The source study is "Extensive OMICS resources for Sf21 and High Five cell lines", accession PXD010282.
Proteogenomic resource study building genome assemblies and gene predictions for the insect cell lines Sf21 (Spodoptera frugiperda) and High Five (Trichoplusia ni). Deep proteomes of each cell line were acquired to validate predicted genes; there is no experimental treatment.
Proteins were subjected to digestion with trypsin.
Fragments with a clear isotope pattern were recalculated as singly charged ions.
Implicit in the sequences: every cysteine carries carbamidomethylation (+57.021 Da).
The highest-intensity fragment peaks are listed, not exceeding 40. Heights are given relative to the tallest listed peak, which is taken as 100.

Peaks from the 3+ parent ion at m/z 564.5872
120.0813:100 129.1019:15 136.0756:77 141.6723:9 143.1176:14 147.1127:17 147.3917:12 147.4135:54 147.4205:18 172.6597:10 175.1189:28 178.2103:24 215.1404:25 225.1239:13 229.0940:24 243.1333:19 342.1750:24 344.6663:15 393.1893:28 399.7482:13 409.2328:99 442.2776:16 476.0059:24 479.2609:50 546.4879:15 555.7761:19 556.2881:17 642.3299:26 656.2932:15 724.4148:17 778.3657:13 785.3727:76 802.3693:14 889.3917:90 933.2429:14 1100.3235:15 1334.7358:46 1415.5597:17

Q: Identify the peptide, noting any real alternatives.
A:
1. NNLANEFSCYANFK (prob. 99%)

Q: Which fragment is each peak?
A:
120.0813: immonium F
129.1019: y1-H2O
136.0756: immonium Y
147.1127: y1
229.0940: b2
342.1750: b3
479.2609: y4
642.3299: y5
656.2932: b6
785.3727: b7-H2O
802.3693: y6
889.3917: y7

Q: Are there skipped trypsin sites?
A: No, none.

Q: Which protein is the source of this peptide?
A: Protein-lysine N-methyltransferase LOC113504911 (LOC113504911, A0A7E5WR27, Trichoplusia ni), residues 196 to 209.